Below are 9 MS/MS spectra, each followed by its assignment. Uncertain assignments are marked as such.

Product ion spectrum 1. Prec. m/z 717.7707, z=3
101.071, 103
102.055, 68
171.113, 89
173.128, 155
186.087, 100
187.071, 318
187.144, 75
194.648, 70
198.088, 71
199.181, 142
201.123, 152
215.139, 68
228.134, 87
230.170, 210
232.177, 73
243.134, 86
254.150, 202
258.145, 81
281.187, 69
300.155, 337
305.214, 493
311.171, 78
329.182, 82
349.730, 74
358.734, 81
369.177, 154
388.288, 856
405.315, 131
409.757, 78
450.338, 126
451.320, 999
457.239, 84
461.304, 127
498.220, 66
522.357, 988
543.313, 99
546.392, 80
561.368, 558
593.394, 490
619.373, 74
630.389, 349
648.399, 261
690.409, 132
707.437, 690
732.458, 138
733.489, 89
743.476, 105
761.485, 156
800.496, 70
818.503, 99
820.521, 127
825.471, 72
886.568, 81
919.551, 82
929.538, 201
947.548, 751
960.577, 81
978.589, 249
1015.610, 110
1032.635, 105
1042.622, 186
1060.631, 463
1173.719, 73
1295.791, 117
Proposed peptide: K(tmtpro)QSLGELIGTLNAAK(tmtpro) (99%)
Modifications: a TMTpro tag on K1 and a TMTpro tag on K15
Elemental formula: C83[13C]14H169N21[15N]4O28
Backbone bonds with an ion: 12 of 14
Species: Homo sapiens
Annotated peaks:
* 101.07 = Q immonium
* 102.06 = E immonium
* 171.11 = int. LG
* 173.13 = int. SL-CO
* 186.09 = int. NA
* 187.07 = int. GE
* 187.14 = int. TL-CO
* 201.12 = int. SL
* 215.14 = int. TL
* 228.13 = int. LN
* 243.13 = int. EL
* 258.15 = int. SLG
* 281.19 = b2++
* 300.16 = int. LGE
* 305.21 = whole tag
* 311.17 = int. QSL-H2O
* 329.18 = int. QSL
* 405.32 = a1
* 409.76 = b5++
* 451.32 = y1
* 522.36 = y2
* 561.37 = b2
* 593.39 = y3
* 630.39 = b3-H2O
* 648.40 = b3
* 690.41 = y4-NH3
* 707.44 = y4
* 733.49 = a4
* 743.48 = b4-H2O
* 761.49 = b4
* 800.50 = b5-H2O
* 818.50 = b5
* 820.52 = y5
* 919.55 = a6
* 929.54 = b6-H2O
* 947.55 = b6
* 960.58 = y7-H2O
* 978.59 = y7
* 1032.64 = a7
* 1042.62 = b7-H2O
* 1060.63 = b7
* 1173.72 = b8

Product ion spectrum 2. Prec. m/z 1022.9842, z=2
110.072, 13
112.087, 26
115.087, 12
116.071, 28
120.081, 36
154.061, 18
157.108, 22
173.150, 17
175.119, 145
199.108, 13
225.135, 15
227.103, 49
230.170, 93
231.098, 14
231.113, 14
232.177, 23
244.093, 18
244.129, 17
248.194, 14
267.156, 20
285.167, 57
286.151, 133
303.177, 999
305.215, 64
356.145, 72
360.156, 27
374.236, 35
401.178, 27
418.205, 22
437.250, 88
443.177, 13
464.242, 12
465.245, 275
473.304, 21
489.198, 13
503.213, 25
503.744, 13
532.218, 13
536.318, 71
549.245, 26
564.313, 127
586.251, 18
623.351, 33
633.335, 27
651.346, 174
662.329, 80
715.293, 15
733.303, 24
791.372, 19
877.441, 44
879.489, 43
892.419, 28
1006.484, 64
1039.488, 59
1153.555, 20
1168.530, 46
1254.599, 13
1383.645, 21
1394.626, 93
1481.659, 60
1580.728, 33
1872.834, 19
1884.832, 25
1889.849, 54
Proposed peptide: (tmtpro)-C(cam)VSPEEFTEIMN(deam)QR (99%)
Modifications: a TMTpro tag on the N-terminus, carbamidomethylation on C1 and deamidation on N12
Elemental formula: C80[13C]7H138N20[15N]2O30S2
Backbone bonds with an ion: 12 of 13
Species: Homo sapiens
Annotated peaks:
* 112.09 = R-NH3 immonium
* 120.08 = F immonium
* 157.11 = y1-H2O
* 175.12 = y1
* 199.11 = int. PE-CO
* 227.10 = int. PE
* 231.10 = int. TE
* 244.09 = int. N(deam)Q
* 285.17 = y2-H2O
* 286.15 = y2-NH3
* 303.18 = y2
* 305.22 = whole tag
* 356.15 = int. PEE
* 360.16 = int. IMN(deam)
* 401.18 = y3-NH3
* 418.21 = y3
* 437.25 = a1
* 443.18 = int. SPEE
* 465.25 = b1
* 489.20 = int. EIMN(deam)
* 503.21 = int. PEEF
* 532.22 = y4-NH3
* 536.32 = a2
* 549.25 = y4
* 564.31 = b2
* 623.35 = a3
* 633.34 = b3-H2O
* 651.35 = b3
* 662.33 = y5
* 733.30 = int. PEEFTE
* 791.37 = y6
* 877.44 = b5
* 892.42 = y7
* 1006.48 = b6
* 1039.49 = y8
* 1153.56 = b7
* 1168.53 = y9
* 1254.60 = b8
* 1383.65 = b9
* 1394.63 = y11
* 1481.66 = y12
* 1580.73 = y13

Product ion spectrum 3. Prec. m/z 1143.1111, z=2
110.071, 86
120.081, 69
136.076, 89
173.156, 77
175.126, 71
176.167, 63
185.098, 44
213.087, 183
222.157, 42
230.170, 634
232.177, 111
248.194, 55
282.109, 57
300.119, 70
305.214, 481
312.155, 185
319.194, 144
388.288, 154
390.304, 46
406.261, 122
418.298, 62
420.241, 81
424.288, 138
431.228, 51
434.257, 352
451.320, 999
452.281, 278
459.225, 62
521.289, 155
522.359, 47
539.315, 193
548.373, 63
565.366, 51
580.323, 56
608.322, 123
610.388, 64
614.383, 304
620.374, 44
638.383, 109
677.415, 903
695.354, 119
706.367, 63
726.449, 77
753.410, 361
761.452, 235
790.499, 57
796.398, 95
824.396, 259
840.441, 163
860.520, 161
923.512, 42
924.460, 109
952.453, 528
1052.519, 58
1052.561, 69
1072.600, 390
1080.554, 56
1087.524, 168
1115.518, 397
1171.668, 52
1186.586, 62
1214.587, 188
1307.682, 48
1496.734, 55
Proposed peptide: (tmtpro)-FSVDSPDSLENIPEK(tmtpro) (99%)
Modifications: a TMTpro tag on the N-terminus and a TMTpro tag on K15
Elemental formula: C89[13C]14H163N19[15N]4O34
Backbone bonds with an ion: 9 of 14
Species: Homo sapiens
Annotated peaks:
* 120.08 = F immonium
* 282.11 = int. DSP-H2O
* 300.12 = int. DSP
* 305.21 = whole tag
* 424.29 = a1
* 451.32 = y1
* 452.28 = b1
* 539.32 = b2
* 610.39 = a3
* 620.37 = b3-H2O
* 638.38 = b3
* 677.42 = y3
* 753.41 = b4
* 790.50 = y4
* 840.44 = b5
* 1052.52 = b7

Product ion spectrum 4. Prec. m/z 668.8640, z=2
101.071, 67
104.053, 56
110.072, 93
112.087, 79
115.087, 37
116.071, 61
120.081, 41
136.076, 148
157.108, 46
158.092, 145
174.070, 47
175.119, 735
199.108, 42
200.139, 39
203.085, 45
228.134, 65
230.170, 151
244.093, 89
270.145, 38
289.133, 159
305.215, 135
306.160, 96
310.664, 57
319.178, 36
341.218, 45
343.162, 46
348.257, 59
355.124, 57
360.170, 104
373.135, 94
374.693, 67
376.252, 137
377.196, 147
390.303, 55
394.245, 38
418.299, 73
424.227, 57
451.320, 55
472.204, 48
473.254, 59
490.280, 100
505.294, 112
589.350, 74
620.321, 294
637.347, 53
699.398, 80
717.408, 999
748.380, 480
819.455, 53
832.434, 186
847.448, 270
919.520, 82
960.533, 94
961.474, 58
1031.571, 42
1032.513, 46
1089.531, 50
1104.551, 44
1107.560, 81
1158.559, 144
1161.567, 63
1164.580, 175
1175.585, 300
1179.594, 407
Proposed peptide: (tmtpro)-AEN(deam)QVLAMR (99%)
Modifications: a TMTpro tag on the N-terminus and deamidation on N3
Elemental formula: C50[13C]7H98N14[15N]2O18S
Backbone bonds with an ion: 8 of 8
Species: Homo sapiens
Annotated peaks:
* 101.07 = Q immonium
* 104.05 = M immonium
* 112.09 = R-NH3 immonium
* 157.11 = y1-H2O
* 158.09 = y1-NH3
* 175.12 = y1
* 200.14 = int. QV-CO
* 203.09 = int. AM
* 228.13 = int. QV
* 244.09 = int. N(deam)Q
* 289.13 = y2-NH3
* 305.22 = whole tag
* 306.16 = y2
* 341.22 = int. QVL
* 343.16 = int. N(deam)QV
* 348.26 = a1
* 355.12 = int. EN(deam)Q-H2O
* 360.17 = y3-NH3
* 373.14 = int. EN(deam)Q
* 376.25 = b1
* 377.20 = y3
* 472.20 = int. EN(deam)QV
* 473.25 = y4-NH3
* 490.28 = y4
* 505.29 = b2
* 589.35 = y5
* 620.32 = b3
* 717.41 = y6
* 748.38 = b4
* 819.46 = a5
* 832.43 = y7
* 847.45 = b5
* 960.53 = b6
* 961.47 = y8
* 1031.57 = b7

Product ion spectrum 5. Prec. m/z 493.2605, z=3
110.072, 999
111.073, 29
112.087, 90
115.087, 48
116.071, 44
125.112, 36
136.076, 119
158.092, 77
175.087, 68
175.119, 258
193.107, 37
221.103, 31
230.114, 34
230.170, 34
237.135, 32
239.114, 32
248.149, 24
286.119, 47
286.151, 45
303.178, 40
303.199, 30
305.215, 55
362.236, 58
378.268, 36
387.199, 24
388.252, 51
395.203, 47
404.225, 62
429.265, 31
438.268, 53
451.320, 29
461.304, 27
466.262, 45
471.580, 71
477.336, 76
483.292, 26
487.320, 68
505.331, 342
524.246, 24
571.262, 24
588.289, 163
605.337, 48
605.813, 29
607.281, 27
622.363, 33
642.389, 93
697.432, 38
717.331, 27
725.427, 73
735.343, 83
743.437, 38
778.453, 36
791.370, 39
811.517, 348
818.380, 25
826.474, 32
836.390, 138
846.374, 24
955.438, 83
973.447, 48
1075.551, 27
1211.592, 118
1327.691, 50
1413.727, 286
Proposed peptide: (tmtpro)-TVHTEW(ox)TQR (75%)
Annotated peaks:
* 110.07 = H immonium
* 111.07 = H immonium 13C
* 112.09 = R-NH3 immonium
* 158.09 = y1-NH3
* 175.12 = y1
* 221.10 = int. HT-H2O
* 230.11 = int. TQ
* 237.14 = int. VH
* 239.11 = int. HT
* 286.15 = y2-NH3
* 303.18 = y2
* 305.22 = whole tag
* 378.27 = a1
* 387.20 = y3-NH3
* 404.23 = y3
* 477.34 = a2
* 487.32 = b2-H2O
* 505.33 = b2
* 588.29 = y4-H2O
* 642.39 = b3
* 717.33 = y5-H2O
* 725.43 = b4-H2O
* 735.34 = y5
* 743.44 = b4
* 818.38 = y6-H2O
* 836.39 = y6
* 955.44 = y7-H2O
* 973.45 = y7

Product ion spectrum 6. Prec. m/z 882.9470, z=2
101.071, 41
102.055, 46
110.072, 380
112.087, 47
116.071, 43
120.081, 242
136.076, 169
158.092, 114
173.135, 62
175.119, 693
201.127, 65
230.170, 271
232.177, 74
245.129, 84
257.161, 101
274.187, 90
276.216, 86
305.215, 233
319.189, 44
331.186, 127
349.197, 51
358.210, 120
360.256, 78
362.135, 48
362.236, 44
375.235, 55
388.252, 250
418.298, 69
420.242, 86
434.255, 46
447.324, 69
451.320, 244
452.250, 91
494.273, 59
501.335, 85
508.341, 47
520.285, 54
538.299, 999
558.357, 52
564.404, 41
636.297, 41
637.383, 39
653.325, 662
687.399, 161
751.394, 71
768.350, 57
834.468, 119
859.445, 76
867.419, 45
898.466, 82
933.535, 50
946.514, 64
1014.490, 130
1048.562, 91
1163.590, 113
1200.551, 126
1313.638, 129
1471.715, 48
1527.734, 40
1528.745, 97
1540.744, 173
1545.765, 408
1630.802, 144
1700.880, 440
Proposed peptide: (tmtpro)-M(ox)LGEFVDDYTVR (99%)
Modifications: a TMTpro tag on the N-terminus and oxidation on M1
Elemental formula: C72[13C]7H122N16[15N]2O25S
Backbone bonds with an ion: 10 of 11
Species: Homo sapiens
Annotated peaks:
* 102.06 = E immonium
* 112.09 = R-NH3 immonium
* 120.08 = F immonium
* 136.08 = Y immonium
* 158.09 = y1-NH3
* 175.12 = y1
* 257.16 = y2-NH3
* 274.19 = y2
* 305.22 = whole tag
* 358.21 = y3-NH3
* 375.24 = y3
* 452.25 = b1
* 501.34 = b2-CH4SO
* 520.29 = y4-H2O
* 538.30 = y4
* 558.36 = b3-CH4SO
* 636.30 = y5-NH3
* 653.33 = y5
* 687.40 = b4-CH4SO
* 751.39 = b4
* 768.35 = y6
* 834.47 = b5-CH4SO
* 867.42 = y7
* 898.47 = b5
* 933.54 = b6-CH4SO
* 1014.49 = y8
* 1048.56 = b7-CH4SO
* 1163.59 = b8-CH4SO
* 1200.55 = y10
* 1313.64 = y11

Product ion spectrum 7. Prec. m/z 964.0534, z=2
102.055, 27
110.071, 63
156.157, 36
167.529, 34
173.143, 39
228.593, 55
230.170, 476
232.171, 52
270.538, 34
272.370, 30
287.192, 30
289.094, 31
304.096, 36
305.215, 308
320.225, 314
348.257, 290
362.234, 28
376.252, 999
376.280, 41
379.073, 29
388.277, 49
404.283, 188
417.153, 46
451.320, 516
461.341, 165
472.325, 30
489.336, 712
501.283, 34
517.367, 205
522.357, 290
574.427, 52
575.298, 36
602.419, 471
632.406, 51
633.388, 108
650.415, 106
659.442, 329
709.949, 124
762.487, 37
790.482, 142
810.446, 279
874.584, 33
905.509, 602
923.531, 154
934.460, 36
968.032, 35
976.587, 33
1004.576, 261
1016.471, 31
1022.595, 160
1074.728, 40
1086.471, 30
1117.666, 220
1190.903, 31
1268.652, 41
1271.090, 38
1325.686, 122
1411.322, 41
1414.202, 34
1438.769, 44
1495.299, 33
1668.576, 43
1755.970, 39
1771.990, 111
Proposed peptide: (tmtpro)-AILGMDVLC(cam)QAK(tmtpro) (99%)
Modifications: a TMTpro tag on the N-terminus, carbamidomethylation on C9 and a TMTpro tag on K12
Elemental formula: C72[13C]14H149N17[15N]4O23S2
Backbone bonds with an ion: 11 of 11
Annotated peaks:
* 289.09 = int. C(cam)Q
* 304.10 = int. GMD
* 305.22 = whole tag
* 348.26 = a1
* 376.25 = b1
* 451.32 = y1
* 461.34 = a2
* 489.34 = b2
* 522.36 = y2
* 574.43 = a3
* 602.42 = b3
* 632.41 = y3-H2O
* 633.39 = y3-NH3
* 650.42 = y3
* 659.44 = b4
* 762.49 = a5
* 790.48 = b5
* 810.45 = y4
* 905.51 = b6
* 923.53 = y5
* 976.59 = a7
* 1004.58 = b7
* 1022.60 = y6
* 1117.67 = b8
* 1325.69 = y9
* 1438.77 = y10

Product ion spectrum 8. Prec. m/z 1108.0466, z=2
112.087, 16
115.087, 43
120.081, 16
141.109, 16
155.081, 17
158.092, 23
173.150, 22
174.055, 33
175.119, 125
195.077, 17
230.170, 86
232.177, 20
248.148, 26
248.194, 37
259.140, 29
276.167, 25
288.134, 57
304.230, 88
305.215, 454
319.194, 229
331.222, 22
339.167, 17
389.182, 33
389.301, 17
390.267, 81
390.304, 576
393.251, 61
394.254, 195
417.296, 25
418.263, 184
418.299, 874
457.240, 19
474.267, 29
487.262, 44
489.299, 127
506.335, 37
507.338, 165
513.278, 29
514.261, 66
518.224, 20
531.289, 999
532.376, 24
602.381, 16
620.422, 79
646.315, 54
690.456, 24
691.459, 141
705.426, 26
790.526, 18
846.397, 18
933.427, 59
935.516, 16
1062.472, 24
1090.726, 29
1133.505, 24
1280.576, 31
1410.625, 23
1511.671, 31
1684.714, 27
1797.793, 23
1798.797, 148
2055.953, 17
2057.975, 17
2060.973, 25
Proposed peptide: (tmtpro)-LPW(kyn)TEFAESAEDGPTTR (90%)
Modifications: a TMTpro tag on the N-terminus and oxidation to kynurenine on W3
Elemental formula: C91[13C]7H148N22[15N]2O34
Backbone bonds with an ion: 12 of 16
Species: Homo sapiens
Annotated peaks:
* 112.09 = R-NH3 immonium
* 120.08 = F immonium
* 155.08 = int. GP
* 158.09 = y1-NH3
* 175.12 = y1
* 259.14 = y2-NH3
* 276.17 = y2
* 288.13 = int. PW(kyn)
* 305.22 = whole tag
* 389.18 = int. PW(kyn)T
* 390.30 = a1
* 418.30 = b1
* 457.24 = y4-NH3
* 474.27 = y4
* 513.28 = y5-H2O
* 514.26 = y5-NH3
* 518.22 = int. PW(kyn)TE
* 531.29 = y5
* 646.32 = y6
* 705.43 = b3
* 846.40 = y8
* 933.43 = y9
* 935.52 = b5
* 1062.47 = y10
* 1133.51 = y11
* 1280.58 = y12
* 1797.79 = y16

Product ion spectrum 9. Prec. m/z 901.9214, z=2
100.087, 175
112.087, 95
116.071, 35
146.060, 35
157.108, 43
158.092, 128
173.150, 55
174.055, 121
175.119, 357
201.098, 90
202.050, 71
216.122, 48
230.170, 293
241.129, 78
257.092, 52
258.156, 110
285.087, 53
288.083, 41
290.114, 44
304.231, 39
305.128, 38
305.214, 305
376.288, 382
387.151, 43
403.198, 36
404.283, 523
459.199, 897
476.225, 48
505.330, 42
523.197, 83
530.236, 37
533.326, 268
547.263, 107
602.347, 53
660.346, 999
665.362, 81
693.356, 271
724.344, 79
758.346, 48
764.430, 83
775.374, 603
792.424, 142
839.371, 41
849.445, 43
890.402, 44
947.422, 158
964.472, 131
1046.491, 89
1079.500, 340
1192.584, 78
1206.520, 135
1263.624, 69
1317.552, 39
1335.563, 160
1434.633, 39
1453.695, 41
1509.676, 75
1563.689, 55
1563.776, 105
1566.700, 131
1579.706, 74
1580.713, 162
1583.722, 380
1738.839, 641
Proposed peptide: (tmtpro)-VEC(cam)VGDDIAW(diox)M(ox)R (90%)
Modifications: a TMTpro tag on the N-terminus, carbamidomethylation on C3, dioxidation on W10 and oxidation on M11
Elemental formula: C69[13C]7H120N18[15N]2O26S2
Backbone bonds with an ion: 10 of 11
Species: Homo sapiens
Annotated peaks:
* 112.09 = R-NH3 immonium
* 157.11 = y1-H2O
* 158.09 = y1-NH3
* 175.12 = y1
* 258.16 = y2-CH4SO
* 288.08 = int. GDD
* 305.13 = y2-NH3
* 305.21 = whole tag
* 376.29 = a1
* 387.15 = int. VGDD
* 403.20 = int. IAW(diox)
* 404.28 = b1
* 476.23 = y3-CH4SO
* 505.33 = a2
* 523.20 = y3-NH3
* 533.33 = b2
* 547.26 = y4-CH4SO
* 660.35 = y5-CH4SO
* 665.36 = a3
* 693.36 = b3
* 724.34 = y5
* 764.43 = a4
* 775.37 = y6-CH4SO
* 792.42 = b4
* 839.37 = y6
* 849.45 = b5
* 890.40 = y7-CH4SO
* 947.42 = y8-CH4SO
* 964.47 = b6
* 1046.49 = y9-CH4SO
* 1079.50 = b7
* 1192.58 = b8
* 1206.52 = y10-CH4SO
* 1263.62 = b9
* 1335.56 = y11-CH4SO

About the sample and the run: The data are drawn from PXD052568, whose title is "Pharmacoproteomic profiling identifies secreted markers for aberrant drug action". In terms of species, the sample is from Homo sapiens. The digest was prepared with trypsin.